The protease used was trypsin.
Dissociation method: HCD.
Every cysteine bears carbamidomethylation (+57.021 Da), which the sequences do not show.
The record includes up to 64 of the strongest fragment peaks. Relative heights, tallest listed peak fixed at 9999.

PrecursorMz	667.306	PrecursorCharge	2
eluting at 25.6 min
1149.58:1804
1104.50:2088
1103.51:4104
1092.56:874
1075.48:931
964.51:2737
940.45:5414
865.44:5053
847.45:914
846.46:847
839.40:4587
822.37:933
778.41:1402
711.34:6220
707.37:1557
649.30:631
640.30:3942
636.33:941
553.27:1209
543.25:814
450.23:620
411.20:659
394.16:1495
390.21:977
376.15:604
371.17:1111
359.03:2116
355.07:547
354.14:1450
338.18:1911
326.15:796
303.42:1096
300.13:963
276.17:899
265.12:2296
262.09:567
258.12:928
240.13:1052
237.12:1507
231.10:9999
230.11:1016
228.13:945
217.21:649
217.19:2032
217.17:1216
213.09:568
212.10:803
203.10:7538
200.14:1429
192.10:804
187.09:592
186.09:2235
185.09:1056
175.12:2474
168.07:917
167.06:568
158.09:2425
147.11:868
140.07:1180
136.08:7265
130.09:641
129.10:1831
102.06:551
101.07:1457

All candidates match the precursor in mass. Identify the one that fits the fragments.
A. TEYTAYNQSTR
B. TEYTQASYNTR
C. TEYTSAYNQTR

B - TEYTQASYNTR. Matched b and y ions per candidate: 7 for A, 11 for B and 7 for C.

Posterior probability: 0.99
Identified fragments:
m/z 231.10: b2
m/z 203.10: a2
m/z 136.08: imm(Y)
m/z 711.34: y6
m/z 940.45: y8
m/z 839.40: y7
m/z 1103.51: y9
m/z 640.30: y5
m/z 175.12: y1
m/z 158.09: y1-NH3
m/z 265.12: int YT
m/z 237.12: int YT-CO
m/z 394.16: b3
m/z 101.07: imm(Q)
m/z 553.27: y4
m/z 230.11: int TQ
m/z 390.21: y3
m/z 822.37: y7-NH3
m/z 276.17: y2
m/z 543.25: y9-H2O 2+
m/z 212.10: int TQ-H2O
m/z 411.20: y7-H2O 2+
m/z 376.15: b3-H2O
m/z 213.09: b2-H2O
m/z 102.06: imm(E)